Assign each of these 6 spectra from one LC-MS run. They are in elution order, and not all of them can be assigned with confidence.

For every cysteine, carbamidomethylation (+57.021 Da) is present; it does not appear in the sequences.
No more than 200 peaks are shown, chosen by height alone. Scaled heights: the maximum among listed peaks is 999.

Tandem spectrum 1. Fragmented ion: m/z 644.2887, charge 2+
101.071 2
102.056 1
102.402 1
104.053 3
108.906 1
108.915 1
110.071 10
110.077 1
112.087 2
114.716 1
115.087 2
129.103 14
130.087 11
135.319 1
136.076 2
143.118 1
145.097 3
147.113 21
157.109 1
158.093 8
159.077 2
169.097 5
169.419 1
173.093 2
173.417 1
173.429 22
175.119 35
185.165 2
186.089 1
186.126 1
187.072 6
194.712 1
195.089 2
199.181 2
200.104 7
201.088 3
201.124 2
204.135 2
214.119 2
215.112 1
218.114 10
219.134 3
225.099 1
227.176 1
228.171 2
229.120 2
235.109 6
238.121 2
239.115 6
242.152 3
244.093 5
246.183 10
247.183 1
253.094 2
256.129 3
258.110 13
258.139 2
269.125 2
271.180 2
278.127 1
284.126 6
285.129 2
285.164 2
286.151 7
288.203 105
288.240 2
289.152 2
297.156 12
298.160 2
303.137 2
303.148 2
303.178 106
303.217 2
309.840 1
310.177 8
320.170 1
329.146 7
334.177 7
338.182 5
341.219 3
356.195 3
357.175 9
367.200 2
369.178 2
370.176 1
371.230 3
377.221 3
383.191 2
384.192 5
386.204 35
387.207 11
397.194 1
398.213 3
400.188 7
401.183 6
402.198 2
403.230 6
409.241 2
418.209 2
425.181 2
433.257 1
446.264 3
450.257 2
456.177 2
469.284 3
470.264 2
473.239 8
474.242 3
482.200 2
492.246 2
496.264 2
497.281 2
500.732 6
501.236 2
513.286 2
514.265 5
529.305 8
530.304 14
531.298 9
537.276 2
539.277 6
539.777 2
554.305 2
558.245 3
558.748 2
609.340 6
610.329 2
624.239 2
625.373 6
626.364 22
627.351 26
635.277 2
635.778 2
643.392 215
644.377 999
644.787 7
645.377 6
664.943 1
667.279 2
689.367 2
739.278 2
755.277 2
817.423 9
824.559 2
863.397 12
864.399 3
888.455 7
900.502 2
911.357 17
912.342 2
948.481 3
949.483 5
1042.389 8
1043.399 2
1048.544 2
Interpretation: TADHGNAEDMVK [90%]
Share of listed intensity explained: 7%
Ion assignments:
- 102.056: imm. E
- 104.053: imm. M
- 110.071: imm. H
- 129.103: y1-H2O
- 130.087: y1-NH3
- 145.097: a2
- 147.113: y1
- 173.093: b2
- 228.171: y2-H2O
- 246.183: y2
- 377.221: y3
- 425.181: b4
- 456.177: b9++
- 474.242: y4-H2O
- 482.200: b5
- 492.246: y4
- 500.732: y9++
- 501.236: y9++ 13C
- 558.245: y10++
- 558.748: y10++ 13C
- 635.277: precursor-H2O++
- 635.778: precursor-NH3++
- 667.279: b7
- 863.397: y8
- 864.399: y8 13C
- 911.357: b9
- 1042.389: b10
- 1043.399: b10 13C

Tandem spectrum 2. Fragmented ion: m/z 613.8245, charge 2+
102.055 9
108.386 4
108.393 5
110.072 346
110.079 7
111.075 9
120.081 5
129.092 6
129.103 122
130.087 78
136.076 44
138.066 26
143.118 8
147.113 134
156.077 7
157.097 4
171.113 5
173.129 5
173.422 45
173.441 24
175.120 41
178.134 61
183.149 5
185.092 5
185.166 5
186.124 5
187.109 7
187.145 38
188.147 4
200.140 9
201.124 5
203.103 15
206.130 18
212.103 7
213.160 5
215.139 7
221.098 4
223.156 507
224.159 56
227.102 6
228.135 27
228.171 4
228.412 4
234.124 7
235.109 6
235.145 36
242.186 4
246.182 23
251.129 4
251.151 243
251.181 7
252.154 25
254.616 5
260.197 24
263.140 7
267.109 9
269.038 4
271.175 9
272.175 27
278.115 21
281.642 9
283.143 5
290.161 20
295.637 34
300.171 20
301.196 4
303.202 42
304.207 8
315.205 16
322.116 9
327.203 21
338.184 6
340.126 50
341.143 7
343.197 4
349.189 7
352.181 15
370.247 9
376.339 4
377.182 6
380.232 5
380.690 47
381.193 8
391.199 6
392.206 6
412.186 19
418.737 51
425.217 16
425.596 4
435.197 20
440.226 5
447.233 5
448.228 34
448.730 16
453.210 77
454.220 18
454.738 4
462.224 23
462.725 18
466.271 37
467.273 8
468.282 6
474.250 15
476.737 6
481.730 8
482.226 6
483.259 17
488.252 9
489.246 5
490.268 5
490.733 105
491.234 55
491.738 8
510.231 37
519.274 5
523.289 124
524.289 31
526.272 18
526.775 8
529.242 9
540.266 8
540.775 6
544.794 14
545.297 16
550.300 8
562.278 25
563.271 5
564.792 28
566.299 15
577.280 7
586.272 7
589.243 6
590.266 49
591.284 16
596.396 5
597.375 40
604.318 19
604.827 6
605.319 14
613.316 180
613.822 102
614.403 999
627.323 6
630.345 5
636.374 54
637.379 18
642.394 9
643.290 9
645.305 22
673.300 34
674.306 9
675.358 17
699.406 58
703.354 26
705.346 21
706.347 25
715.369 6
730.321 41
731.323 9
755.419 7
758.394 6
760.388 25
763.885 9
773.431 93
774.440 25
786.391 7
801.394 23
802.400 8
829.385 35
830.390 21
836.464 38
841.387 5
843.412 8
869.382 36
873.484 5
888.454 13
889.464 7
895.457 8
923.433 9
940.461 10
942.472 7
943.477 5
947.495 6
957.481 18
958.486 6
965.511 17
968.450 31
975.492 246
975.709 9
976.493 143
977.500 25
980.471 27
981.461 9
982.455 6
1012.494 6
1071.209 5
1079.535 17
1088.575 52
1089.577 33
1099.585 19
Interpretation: HISDHLGYGVK via the M+1 peak [99%]
Share of listed intensity explained: 53%
Ion assignments:
- 110.072: imm. H
- 111.075: imm. H 13C
- 129.103: y1-H2O
- 130.087: y1-NH3
- 136.076: imm. Y
- 143.118: int(LG-CO)
- 147.113: y1
- 157.097: int(GV)
- 171.113: int(LG)
- 173.129: int(IS-CO)
- 201.124: int(IS)
- 223.156: a2
- 224.159: a2 13C
- 228.171: y2-H2O
- 246.182: y2
- 251.151: b2
- 252.154: b2 13C
- 278.115: int(GYG)
- 295.637: b5++
- 303.202: y3
- 304.207: y3 13C
- 322.116: int(SDH-H2O)
- 338.184: b3
- 340.126: int(SDH)
- 352.181: b6++
- 377.182: int(GYGV)
- 380.690: b7++
- 381.193: b7++ 13C
- 391.199: int(LGYG)
- 425.217: a4
- 435.197: b4-H2O
- 453.210: b4
- 462.224: b8++
- 462.725: b8++ 13C
- 466.271: y4
- 467.273: y4 13C
- 481.730: b9-H2O++
- 488.252: y9++
- 490.733: b9++
- 491.234: b9++ 13C
- 491.738: b9++ 13C2
- 523.289: y5
- 524.289: y5 13C
- 540.266: b10++
- 544.794: y10++
- 545.297: y10++ 13C
- 562.278: a5
- 590.266: b5
- 604.318: precursor-H2O++
- 636.374: y6
- 637.379: y6 13C
- 675.358: a6
- 703.354: b6
- 760.388: b7
- 773.431: y7
- 774.440: y7 13C
- 888.454: y8
- 889.464: y8 13C
- 923.433: b8
- 957.481: y9-H2O
- 958.486: y9-H2O 13C
- 975.492: y9
- 976.493: y9 13C
- 977.500: y9 13C2
- 980.471: b9
- 1079.535: b10
- 1088.575: y10
- 1089.577: y10 13C

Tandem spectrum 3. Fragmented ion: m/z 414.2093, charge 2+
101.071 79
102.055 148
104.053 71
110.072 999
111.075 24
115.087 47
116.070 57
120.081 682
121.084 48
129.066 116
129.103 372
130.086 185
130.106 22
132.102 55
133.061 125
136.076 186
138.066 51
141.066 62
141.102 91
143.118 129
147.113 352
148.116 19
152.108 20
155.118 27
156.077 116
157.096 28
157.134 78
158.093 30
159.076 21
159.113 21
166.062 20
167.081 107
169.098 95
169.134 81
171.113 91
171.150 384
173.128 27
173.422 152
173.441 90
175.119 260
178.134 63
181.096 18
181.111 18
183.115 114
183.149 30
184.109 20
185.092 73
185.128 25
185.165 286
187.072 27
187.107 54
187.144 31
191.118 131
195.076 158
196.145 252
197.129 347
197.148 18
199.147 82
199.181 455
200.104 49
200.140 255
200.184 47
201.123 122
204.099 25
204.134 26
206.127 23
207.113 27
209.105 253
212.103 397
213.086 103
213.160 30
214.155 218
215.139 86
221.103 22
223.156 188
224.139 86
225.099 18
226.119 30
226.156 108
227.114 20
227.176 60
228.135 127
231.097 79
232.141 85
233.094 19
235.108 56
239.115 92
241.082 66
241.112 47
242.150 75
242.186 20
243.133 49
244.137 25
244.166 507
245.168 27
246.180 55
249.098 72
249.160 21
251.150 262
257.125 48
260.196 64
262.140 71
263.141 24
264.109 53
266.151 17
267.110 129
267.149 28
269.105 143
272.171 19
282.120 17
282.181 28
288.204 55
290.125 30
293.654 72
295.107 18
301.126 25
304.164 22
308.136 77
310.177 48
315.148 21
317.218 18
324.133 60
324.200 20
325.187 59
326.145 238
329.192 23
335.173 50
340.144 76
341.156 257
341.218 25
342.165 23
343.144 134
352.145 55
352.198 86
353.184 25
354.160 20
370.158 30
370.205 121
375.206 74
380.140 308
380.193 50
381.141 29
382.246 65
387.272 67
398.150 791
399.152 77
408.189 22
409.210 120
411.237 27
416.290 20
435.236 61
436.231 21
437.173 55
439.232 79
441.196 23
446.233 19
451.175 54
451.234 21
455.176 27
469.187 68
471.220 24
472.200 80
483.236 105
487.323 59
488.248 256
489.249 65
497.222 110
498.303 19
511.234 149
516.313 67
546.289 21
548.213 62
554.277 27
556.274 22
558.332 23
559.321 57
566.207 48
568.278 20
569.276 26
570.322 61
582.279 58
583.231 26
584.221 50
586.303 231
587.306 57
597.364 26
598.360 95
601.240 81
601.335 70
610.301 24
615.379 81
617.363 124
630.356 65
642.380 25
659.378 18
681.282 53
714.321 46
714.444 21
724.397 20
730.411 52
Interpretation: LLEMHAN [35%]; else anything else [65%]
Ion assignments:
- 102.055: imm. E
- 104.053: imm. M
- 110.072: imm. H
- 111.075: imm. H 13C
- 133.061: y1
- 187.072: y2-NH3
- 199.181: a2
- 200.184: a2 13C
- 204.099: y2
- 227.176: b2
- 301.126: y5++
- 324.133: y3-NH3
- 341.156: y3
- 455.176: y4-NH3
- 472.200: y4
- 583.231: y5-H2O
- 584.221: y5-NH3
- 601.240: y5
- 714.321: y6

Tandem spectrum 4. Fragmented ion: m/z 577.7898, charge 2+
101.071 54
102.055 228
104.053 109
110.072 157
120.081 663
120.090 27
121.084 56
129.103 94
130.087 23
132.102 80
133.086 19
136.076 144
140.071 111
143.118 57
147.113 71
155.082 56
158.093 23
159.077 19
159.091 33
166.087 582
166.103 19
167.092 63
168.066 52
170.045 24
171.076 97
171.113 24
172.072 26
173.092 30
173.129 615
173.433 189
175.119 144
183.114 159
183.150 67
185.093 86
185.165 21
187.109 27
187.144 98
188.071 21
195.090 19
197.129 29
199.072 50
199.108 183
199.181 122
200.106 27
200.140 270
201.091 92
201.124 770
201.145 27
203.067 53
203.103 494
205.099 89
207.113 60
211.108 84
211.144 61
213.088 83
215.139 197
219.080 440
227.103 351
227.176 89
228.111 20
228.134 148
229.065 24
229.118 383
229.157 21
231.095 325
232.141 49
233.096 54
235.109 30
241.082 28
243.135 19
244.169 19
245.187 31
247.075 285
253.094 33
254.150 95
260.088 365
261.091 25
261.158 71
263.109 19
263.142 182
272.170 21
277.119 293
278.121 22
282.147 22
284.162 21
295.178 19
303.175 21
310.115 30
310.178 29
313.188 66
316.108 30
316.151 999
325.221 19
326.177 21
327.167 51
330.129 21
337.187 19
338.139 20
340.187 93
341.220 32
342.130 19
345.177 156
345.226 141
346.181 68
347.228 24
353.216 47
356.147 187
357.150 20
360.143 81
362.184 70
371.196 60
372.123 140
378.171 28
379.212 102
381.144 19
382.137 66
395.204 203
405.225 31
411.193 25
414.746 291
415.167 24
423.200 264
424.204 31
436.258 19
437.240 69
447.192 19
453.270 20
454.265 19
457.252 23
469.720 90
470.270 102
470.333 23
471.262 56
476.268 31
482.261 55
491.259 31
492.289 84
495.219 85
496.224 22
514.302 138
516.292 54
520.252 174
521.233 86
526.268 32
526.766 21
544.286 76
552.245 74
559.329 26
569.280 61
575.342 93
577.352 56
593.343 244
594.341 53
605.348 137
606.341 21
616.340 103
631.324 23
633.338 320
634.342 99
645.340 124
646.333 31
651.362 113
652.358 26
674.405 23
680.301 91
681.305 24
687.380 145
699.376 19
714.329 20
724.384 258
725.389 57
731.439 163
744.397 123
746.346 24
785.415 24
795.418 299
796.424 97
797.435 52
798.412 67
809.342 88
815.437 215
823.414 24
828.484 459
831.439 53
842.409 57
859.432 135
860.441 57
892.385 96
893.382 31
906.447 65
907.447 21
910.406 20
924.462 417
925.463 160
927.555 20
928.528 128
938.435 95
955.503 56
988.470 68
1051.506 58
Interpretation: HDELGQETLL [75%]; else anything else [25%]
Ion assignments:
- 101.071: imm. Q
- 102.055: imm. E
- 110.072: imm. H
- 132.102: y1
- 227.176: y2-H2O
- 245.187: y2
- 253.094: b2
- 382.137: b3
- 447.192: b8-NH3++
- 495.219: b4
- 496.224: b4 13C
- 552.245: b5
- 569.280: precursor-NH3++
- 680.301: b6
- 681.305: b6 13C
- 809.342: b7
- 892.385: b8-H2O
- 893.382: b8-H2O 13C

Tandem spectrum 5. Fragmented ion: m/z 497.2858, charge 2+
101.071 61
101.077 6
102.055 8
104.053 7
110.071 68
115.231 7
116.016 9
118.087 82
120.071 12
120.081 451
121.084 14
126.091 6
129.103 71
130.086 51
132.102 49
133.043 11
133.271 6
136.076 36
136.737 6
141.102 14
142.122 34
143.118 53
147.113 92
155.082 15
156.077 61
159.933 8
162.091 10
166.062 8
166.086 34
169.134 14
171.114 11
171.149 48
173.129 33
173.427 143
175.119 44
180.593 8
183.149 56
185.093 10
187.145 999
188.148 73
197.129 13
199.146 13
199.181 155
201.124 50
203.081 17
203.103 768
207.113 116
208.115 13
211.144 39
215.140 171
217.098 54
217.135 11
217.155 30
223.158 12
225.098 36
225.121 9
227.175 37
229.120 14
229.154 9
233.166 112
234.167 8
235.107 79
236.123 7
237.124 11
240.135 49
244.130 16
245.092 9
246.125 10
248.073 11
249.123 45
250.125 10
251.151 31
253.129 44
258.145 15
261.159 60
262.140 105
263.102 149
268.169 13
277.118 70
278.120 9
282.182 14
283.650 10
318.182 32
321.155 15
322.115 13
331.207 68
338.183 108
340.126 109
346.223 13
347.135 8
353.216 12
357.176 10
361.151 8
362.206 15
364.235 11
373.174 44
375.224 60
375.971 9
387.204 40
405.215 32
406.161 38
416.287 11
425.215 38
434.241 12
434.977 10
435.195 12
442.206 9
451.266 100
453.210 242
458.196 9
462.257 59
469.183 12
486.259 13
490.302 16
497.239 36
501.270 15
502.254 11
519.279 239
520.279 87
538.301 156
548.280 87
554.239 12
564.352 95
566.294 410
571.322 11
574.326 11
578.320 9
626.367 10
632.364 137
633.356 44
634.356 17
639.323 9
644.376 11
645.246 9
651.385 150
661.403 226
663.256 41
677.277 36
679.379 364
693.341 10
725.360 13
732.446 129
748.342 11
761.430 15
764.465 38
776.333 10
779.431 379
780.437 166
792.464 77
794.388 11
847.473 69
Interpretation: TIFLGSLDK [99%]
Share of listed intensity explained: 36%
Ion assignments:
- 120.081: imm. F
- 121.084: imm. F 13C
- 129.103: y1-H2O
- 130.086: y1-NH3
- 147.113: y1
- 187.145: a2
- 188.148: a2 13C
- 197.129: b2-H2O
- 215.140: b2
- 240.135: int(LGS-H2O)
- 244.130: y2-H2O
- 258.145: int(LGS)
- 262.140: y2
- 318.182: int(FLG)
- 362.206: b3
- 373.174: int(GSLD)
- 375.224: y3
- 405.215: int(FLGS)
- 462.257: y4
- 501.270: y5-H2O
- 502.254: y5-NH3
- 519.279: y5
- 520.279: y5 13C
- 632.364: y6
- 779.431: y7
- 780.437: y7 13C

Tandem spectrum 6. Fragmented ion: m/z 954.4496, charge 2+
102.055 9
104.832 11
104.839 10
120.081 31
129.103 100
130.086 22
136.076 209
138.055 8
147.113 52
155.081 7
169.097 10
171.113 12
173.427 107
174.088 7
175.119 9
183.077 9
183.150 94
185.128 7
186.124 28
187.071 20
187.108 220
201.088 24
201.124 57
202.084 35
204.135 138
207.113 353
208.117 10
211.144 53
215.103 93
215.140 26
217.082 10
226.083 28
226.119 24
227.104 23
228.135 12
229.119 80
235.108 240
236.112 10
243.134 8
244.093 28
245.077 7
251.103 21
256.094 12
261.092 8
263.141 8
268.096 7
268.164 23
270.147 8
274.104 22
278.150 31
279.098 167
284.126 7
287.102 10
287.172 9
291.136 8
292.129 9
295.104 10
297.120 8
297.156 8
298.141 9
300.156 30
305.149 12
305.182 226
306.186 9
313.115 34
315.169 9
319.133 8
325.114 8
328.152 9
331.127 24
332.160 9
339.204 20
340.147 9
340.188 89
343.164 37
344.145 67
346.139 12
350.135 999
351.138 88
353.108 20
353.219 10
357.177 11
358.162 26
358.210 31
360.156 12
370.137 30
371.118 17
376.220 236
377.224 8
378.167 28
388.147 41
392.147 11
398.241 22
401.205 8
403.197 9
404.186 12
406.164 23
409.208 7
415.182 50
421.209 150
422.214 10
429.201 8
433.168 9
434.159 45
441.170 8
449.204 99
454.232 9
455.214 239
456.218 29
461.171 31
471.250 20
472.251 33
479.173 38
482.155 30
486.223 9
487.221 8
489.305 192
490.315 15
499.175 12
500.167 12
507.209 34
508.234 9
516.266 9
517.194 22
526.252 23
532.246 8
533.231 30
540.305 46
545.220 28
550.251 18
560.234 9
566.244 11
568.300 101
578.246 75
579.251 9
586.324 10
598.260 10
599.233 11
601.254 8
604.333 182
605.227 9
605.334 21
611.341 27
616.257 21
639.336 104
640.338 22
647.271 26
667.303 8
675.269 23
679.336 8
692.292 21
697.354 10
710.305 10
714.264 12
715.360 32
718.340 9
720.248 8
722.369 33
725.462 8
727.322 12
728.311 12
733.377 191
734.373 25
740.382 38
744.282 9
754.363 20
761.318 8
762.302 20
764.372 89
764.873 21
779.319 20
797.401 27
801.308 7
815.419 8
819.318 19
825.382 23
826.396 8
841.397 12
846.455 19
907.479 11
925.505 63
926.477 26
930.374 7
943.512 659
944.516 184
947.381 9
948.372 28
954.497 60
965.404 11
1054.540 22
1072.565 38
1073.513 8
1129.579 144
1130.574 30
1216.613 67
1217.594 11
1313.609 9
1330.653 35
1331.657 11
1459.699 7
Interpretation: AYDVENSGEPIEDLATGK [99%]
Share of listed intensity explained: 80%
Ion assignments:
- 102.055: imm. E
- 129.103: y1-H2O
- 130.086: y1-NH3
- 136.076: imm. Y
- 147.113: y1
- 174.088: int(NS-CO)
- 183.150: int(PI-CO)
- 185.128: int(LA)
- 186.124: y2-H2O
- 187.071: int(GE)
- 187.108: y2-NH3
- 201.124: int(VE-CO)
- 202.084: int(NS)
- 204.135: y2
- 207.113: a2
- 208.117: a2 13C
- 211.144: int(PI)
- 215.103: int(DV)
- 215.140: int(IE-CO)
- 217.082: int(ED-CO)
- 226.083: int(EN-H2O)
- 227.104: int(EP)
- 229.119: int(VE)
- 235.108: b2
- 236.112: b2 13C
- 243.134: int(IE)
- 244.093: int(EN)
- 245.077: int(ED)
- 251.103: int(YD-CO)
- 256.094: int(SGE-H2O)
- 274.104: int(SGE)
- 279.098: int(YD)
- 284.126: int(GEP)
- 287.172: y3-H2O
- 300.156: int(DLA)
- 305.182: y3
- 306.186: y3 13C
- 313.115: int(ENS-H2O)
- 331.127: int(ENS)
- 340.188: int(EPI)
- 343.164: int(VEN)
- 344.145: int(DVE)
- 350.135: b3
- 351.138: b3 13C
- 358.162: int(IED)
- 358.210: y4-H2O
- 376.220: y4
- 377.224: y4 13C
- 378.167: int(YDV)
- 388.147: int(ENSG)
- 401.205: int(DLAT)
- 421.209: a4
- 422.214: a4 13C
- 429.201: int(EDLA)
- 449.204: b4
- 455.214: int(PIED)
- 456.218: int(PIED) 13C
- 471.250: int(IEDL)
- 489.305: y5
- 507.209: int(YDVE)
- 550.251: a5
- 560.234: b5-H2O
- 568.300: int(PIEDL)
- 578.246: b5
- 579.251: b5 13C
- 586.324: y6-H2O
- 604.333: y6
- 605.334: y6 13C
- 639.336: int(PIEDLA)
- 640.338: int(PIEDLA) 13C
- 675.269: b6-NH3
- 692.292: b6
- 715.360: y7-H2O
- 733.377: y7
- 734.373: y7 13C
- 761.318: b7-H2O
- 762.302: b7-NH3
- 779.319: b7
- 819.318: b8-NH3
- 846.455: y8
- 925.505: y9-H2O
- 926.477: y9-NH3
- 943.512: y9
- 944.516: y9 13C
- 947.381: b9-H2O
- 1054.540: y10-H2O
- 1072.565: y10
- 1129.579: y11
- 1130.574: y11 13C
- 1216.613: y12
- 1330.653: y13
- 1331.657: y13 13C
- 1459.699: y14

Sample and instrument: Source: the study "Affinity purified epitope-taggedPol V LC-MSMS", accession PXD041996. The sample under study is from Arabidopsis thaliana. RNA polymerase V was affinity purified from an Arabidopsis thaliana T87 cell line stably expressing FLAG-tagged NRPE1 and analysed by LC-MS/MS to confirm its subunit composition, supporting a cryo-EM structure of the Pol V elongation complex bound to KTF1. A single run was acquired. Anti-FLAG affinity purification of Pol V from T87 cells, anion exchange, filter-aided urea/IAA processing, trypsin digestion; C18 nanoLC 60 min gradient, Q Exactive data-dependent top 10 HCD. The sample: strain: T87 cell line; material: cultured cells; genotype: stably expressing 3xFLAG-10xHis-NRPE1 and GFP; extract: anti-FLAG affinity purified Pol V complex; medium: JPL3 medium. Digested with trypsin. The peptide ions were fragmented by HCD; the mass spectrometer was Q Exactive.